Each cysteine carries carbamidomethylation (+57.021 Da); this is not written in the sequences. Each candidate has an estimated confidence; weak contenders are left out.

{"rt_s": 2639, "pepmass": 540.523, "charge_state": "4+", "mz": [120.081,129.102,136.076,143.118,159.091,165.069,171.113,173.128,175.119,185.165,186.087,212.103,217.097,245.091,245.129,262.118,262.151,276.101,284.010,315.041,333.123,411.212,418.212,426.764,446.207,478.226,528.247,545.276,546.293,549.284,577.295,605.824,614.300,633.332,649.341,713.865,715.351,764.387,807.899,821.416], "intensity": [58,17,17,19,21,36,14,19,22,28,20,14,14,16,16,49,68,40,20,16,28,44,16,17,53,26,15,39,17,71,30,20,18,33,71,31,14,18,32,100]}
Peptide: M[Oxidation]QGLVSTESLWQHRVESR, probability 0.99
Elemental formula: C91H147N29O30S; Protein match: FAD-dependent oxidoreductase domain-containing protein 2 (FOXRED2, Q8IWF2); Position in protein: 622-639; Taxon: Homo sapiens; Precursor neutral mass: 2158.063 Da; Residues whose order the peaks leave open: M1-Q2, W11-E16
Matched peaks:
ion	m/z
int. GL-CO	143.118
immonium W	159.091
int. GL	171.113
y_1+	175.119
int. QG	186.087
b_2-CH4SO+	212.103
y_2+	262.151
b_2+	276.101
b_3+	333.123
a_4+	418.212
b_4+	446.207
b_5-NH3+	528.247
b_5+	545.276
y_8++	549.284
y_9++	605.824
b_6-H2O+	614.300
y_10++	649.341
y_11++	713.865
b_7-H2O+	715.351
y_12++	764.387
y_13++	807.899

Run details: Origin (species): Homo sapiens. Peptides were produced with trypsin as the protease. Precursor fragmentation: HCD.